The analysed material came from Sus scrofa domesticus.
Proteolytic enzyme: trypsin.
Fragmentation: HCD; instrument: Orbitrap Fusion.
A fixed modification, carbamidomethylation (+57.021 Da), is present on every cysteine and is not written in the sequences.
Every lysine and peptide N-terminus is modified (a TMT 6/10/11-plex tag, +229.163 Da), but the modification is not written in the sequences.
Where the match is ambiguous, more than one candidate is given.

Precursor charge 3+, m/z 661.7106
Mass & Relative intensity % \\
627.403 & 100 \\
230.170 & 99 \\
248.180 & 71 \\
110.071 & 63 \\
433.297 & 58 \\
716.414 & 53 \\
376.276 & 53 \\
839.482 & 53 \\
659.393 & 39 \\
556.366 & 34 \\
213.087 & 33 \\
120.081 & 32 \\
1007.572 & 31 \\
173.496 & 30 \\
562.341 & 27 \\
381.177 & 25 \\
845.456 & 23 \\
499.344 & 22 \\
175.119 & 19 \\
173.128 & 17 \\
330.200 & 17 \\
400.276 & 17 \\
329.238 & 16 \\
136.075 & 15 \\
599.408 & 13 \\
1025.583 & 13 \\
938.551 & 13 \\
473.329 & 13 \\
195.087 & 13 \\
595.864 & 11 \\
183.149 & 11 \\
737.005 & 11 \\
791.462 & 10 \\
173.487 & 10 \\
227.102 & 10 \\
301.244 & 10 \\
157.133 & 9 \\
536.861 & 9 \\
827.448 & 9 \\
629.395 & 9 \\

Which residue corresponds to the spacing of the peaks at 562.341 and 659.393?
Subtraction gives 97.052, which matches the residue mass of proline (P) (97.053).

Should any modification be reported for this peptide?
The answer is no.

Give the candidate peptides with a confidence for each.
* VAVGAPDVSIEGPEGK [0.99]

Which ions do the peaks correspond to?
213.087: internal PD; 227.102: internal PE; 230.170: cleaved tag; 301.244: a1; 329.238: b1; 330.200: y4(2+); 376.276: y1; 400.276: b2; 433.297: y2; 499.344: b3; 556.366: b4; 562.341: y3; 599.408: a5; 627.403: b5; 659.393: y4; 716.414: y5; 827.448: y6-H2O; 839.482: b7; 845.456: y6; 938.551: b8; 1007.572: b9-H2O; 1025.583: b9

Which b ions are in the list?
b1, b2, b3, b4, b5, b7, b8 and b9.

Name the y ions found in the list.
y1, y2, y3, y4, y5 and y6.

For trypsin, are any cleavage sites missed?
Missed sites: 0.

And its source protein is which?
AHNAK nucleoprotein (AHNAK, A0ABB5UP96), residues 784 to 799 (other genes whose proteins hold it: 10).